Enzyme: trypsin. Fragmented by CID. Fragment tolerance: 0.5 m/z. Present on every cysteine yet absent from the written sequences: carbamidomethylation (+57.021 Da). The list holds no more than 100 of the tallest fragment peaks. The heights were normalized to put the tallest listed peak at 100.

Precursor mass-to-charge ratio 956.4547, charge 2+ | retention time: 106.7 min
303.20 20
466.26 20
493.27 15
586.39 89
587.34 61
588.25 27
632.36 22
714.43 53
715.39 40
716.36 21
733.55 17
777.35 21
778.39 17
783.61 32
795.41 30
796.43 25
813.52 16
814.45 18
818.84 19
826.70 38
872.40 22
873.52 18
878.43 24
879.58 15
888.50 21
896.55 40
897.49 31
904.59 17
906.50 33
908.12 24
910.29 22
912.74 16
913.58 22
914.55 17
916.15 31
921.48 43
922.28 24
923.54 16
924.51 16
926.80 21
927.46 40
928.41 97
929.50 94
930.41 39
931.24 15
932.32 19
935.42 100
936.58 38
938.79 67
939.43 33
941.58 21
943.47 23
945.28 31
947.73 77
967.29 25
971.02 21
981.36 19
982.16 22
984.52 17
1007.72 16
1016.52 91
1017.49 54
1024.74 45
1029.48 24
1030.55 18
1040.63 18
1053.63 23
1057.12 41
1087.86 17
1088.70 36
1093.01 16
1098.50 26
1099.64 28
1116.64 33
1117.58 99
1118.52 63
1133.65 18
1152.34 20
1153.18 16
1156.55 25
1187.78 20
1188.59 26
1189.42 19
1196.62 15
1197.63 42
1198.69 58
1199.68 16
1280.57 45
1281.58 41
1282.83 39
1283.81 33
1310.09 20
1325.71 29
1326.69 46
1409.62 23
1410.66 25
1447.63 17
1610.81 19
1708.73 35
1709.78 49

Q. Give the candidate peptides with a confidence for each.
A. {"FLLEEYTGSDYQYVGK": "very strong"}

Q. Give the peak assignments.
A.
1117.58  y_10
1016.52  y_9
947.73  precursor-H2O++
1118.52  y_10 isotope
1017.49  y_9 isotope
1280.57  y_11
1281.58  y_11 isotope
896.55  b_7
826.70  y_14++
1708.73  b_14
795.41  b_6
1099.64  y_10-H2O
1410.66  y_12 isotope
878.43  b_7-H2O
1409.62  y_12
872.40  y_7
632.36  b_5
941.58  y_8-H2O
777.35  b_6-H2O
303.20  y_3
466.26  y_4
1040.63  b_9
879.58  b_7-H2O isotope

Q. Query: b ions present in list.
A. b5, b6, b7, b9 and b14.

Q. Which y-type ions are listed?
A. y3, y4, y7, y9, y10, y11, y12 and y14.

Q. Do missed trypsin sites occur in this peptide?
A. No, none.

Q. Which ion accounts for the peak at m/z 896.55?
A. m/z 896.55 is labelled b_7, which refers to the first 7 residues (FLLEEYT), charge 1+.